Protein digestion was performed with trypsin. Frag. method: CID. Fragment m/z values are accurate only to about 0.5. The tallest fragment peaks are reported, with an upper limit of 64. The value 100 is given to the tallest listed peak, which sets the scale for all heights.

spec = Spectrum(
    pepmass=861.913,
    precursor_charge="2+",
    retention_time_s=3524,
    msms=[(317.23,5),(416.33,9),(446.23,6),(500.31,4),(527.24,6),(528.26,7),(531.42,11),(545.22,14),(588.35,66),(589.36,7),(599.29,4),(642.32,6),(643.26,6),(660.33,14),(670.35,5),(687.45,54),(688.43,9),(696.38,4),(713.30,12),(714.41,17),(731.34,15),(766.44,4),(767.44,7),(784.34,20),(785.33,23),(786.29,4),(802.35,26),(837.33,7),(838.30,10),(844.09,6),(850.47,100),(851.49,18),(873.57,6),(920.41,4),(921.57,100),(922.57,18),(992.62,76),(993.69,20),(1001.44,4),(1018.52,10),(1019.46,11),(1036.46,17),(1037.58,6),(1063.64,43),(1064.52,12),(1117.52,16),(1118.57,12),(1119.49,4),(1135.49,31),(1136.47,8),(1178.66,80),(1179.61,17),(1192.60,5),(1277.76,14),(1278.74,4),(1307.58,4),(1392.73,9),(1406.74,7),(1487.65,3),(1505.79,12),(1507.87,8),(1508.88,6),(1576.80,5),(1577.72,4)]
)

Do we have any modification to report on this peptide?
Modifications to report: none.

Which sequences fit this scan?
- NTDDVDAAAYVGDVVAK (confidence 0.99)

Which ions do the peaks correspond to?
m/z 850.47: y8
m/z 921.57: y9
m/z 1178.66: y12
m/z 992.62: y10
m/z 588.35: y6
m/z 687.45: y7
m/z 1063.64: y11
m/z 1135.49: b11
m/z 802.35: b8
m/z 785.33: b8-17
m/z 993.69: y10 isotope
m/z 784.34: b8-18
m/z 851.49: y8 isotope
m/z 922.57: y9 isotope
m/z 1036.46: b10
m/z 1179.61: y12 isotope
m/z 714.41: b7-17
m/z 1117.52: b11-18
m/z 731.34: b7
m/z 1277.76: y13
m/z 660.33: b6
m/z 545.22: b5
m/z 1505.79: b15
m/z 1118.57: b11-18 isotope
m/z 713.30: b7-18
m/z 1064.52: y11 isotope
m/z 1019.46: b10-17
m/z 531.42: y5
m/z 1018.52: b10-18
m/z 688.43: y7 isotope
m/z 1392.73: y14
m/z 416.33: y4
m/z 1507.87: y15
m/z 1136.47: b11 isotope
m/z 1406.74: b14
m/z 528.26: b5-17
m/z 589.36: y6 isotope
m/z 1037.58: b10 isotope
m/z 527.24: b5-18
m/z 446.23: b4
m/z 873.57: b9
m/z 642.32: b6-18
m/z 1508.88: y15 isotope
m/z 1576.80: b16
m/z 1192.60: b12
m/z 317.23: y3
m/z 670.35: y7-17
m/z 786.29: b8-17 isotope
m/z 1577.72: b16 isotope
m/z 1278.74: y13 isotope
m/z 1307.58: b13
m/z 1487.65: b15-18

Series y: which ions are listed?
y3, y4, y5, y6, y7, y8, y9, y10, y11, y12, y13, y14 and y15.